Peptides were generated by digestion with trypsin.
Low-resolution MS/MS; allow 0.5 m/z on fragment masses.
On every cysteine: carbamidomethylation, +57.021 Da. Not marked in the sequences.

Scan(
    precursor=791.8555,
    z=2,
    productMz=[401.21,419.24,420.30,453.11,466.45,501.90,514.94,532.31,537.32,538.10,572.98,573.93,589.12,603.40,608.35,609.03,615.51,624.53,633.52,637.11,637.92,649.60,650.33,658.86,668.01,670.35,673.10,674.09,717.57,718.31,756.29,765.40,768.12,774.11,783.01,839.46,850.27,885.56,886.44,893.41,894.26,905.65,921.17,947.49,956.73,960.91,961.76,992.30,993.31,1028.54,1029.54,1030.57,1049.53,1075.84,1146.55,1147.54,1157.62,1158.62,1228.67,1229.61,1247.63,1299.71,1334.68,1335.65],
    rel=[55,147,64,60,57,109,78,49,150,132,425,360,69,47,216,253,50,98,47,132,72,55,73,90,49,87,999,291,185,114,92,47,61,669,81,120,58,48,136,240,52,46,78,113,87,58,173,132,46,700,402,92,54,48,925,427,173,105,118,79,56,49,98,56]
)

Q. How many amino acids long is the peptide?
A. Residue count: 14.

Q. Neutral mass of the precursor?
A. (m/z − 1.00728) × 2 = 1581.696 Da.

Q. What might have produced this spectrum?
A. FTSTPYTDSYSTGR
Confidence: 99%

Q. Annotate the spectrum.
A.
| m/z | ion |
|---|---|
| 1146.55 | y10 |
| 1147.54 | y10 isotope |
| 419.24 | b4-H2O |
| 886.44 | y8 |
| 718.31 | y13++ |
| 1334.68 | y12 |
| 624.53 | y11++ |
| 658.86 | y12-H2O++ |
| 670.35 | y6 |
| 783.01 | precursor-H2O++ |
| 1335.65 | y12 isotope |
| 1247.63 | y11 |
| 1049.53 | y9 |
| 668.01 | y12++ |

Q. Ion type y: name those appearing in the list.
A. y6, y8, y9, y10, y11, y12 and y13.

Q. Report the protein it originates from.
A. SCP domain-containing protein (CHLRE_06g278209v5, A0A2K3DP73), residues 353 to 366.

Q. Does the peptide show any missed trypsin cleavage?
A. None present.

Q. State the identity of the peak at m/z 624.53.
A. That peak, m/z 624.53, is y11++: the last 11 residues (TPYTDSYSTGR), charge 2+.